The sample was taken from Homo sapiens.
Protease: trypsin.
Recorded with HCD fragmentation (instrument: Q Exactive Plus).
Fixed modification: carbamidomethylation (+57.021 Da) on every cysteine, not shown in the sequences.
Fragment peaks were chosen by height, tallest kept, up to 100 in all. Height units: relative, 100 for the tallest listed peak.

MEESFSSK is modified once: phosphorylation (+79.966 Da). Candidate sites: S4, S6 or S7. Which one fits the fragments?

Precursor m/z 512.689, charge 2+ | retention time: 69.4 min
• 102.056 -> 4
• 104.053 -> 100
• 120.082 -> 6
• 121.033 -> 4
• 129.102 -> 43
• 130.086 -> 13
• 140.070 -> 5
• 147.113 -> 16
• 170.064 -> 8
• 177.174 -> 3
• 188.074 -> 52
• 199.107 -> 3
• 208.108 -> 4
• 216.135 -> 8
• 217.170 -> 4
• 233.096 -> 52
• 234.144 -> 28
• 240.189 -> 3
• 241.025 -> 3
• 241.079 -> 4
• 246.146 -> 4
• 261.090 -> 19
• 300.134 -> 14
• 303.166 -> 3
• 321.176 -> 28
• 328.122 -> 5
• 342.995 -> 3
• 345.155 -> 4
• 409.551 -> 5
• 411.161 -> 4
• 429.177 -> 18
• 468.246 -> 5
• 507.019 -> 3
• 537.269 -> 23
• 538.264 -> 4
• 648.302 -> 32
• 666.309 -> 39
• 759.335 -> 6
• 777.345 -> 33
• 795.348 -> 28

y3 at 321.176 and y4 at 468.246 will fit S4 but will not fit S6. A modification at S4 accounts for y2 at 234.144, y3 at 321.176 and y4 at 468.246, whereas one at S7 does not. Modified at S4: MEES[+79.9663]FSSK.

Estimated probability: 0.99
Assignments: E immonium (102.056), M immonium (104.053), F immonium (120.082), y1-H2O (129.102), y1-NH3 (130.086), y1 (147.113), y2-H2O (216.135), a2 (233.096), y2 (234.144), b2 (261.090), y3-H2O (303.166), y3 (321.176), y4 (468.246), y5-H3PO4 (537.269), y6-H3PO4 (666.309), y7-H3PO4 (795.348)